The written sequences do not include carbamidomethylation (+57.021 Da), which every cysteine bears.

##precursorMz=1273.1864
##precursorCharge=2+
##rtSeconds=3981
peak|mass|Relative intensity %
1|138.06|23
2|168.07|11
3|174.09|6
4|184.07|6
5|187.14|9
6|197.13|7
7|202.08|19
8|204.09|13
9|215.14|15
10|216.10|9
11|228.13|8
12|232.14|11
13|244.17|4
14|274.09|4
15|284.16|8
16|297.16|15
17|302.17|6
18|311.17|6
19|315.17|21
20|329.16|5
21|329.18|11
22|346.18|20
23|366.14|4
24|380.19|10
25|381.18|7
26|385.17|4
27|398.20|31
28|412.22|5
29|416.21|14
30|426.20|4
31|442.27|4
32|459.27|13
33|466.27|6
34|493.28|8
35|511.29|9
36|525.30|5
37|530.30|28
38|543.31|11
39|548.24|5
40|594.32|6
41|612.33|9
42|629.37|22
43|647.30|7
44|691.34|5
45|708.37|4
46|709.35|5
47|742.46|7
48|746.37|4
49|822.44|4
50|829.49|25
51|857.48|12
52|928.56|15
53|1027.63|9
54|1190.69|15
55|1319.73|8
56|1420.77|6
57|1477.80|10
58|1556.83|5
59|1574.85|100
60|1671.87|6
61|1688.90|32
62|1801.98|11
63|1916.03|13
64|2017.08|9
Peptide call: NSITLTNLNPGTEYVVSIVALNGR
How sure: firm
Mods: none
Chemical formula: C111H185N31O37
Precursor error: +1.4 ppm
Bonds covered: 21 of 23
From protein: Fibronectin (FN1, Q28377)
Species: Equus caballus
Observed mass: 2544.358 Da
Order not shown by the fragments: N1-S2, G23-R24
Matched peaks: a2 174.09; b2-H2O 184.07; int. IT-CO 187.14; int. IT-H2O 197.13; b2 202.08; int. IT 215.14; int. TN 216.10; int. NL 228.13; y2 232.14; int. SIT-H2O 284.16; b3-H2O 297.16; int. SIT 302.17; int. LTN-H2O 311.17; b3 315.17; y3-NH3 329.16; int. LTN 329.18; y3 346.18; int. PGTE 385.17; b4-H2O 398.20; b4 416.21; int. LTNL 442.27; y4 459.27; b5-H2O 511.29; y5 530.30; int. PGTEY 548.24; b6-H2O 612.33; y6 629.37; int. PGTEYV 647.30; y7 742.46; y8 829.49; b8 857.48; y9 928.56; y10 1027.63; y11 1190.69; y12 1319.73; y13 1420.77; y14 1477.80; y15-H2O 1556.83; y15 1574.85; y16-NH3 1671.87; y16 1688.90; y17 1801.98; y18 1916.03; y19 2017.08

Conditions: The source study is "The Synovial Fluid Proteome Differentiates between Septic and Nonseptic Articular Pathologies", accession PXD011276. Sample from Equus caballus. Synovial fluid treated with hyaluronidase, low-abundance proteins enriched with ProteoMiner beads, on-bead trypsin digestion with RapiGest; nano-LC C18 2 h gradient, Q Exactive HF positive DDA top12 HCD; Progenesis QI label-free quantification. Sample details: material: synovial fluid; health: osteochondrosis; extract: ProteoMiner low-abundance protein enrichment, on-bead tryptic digest. The digest was prepared with trypsin.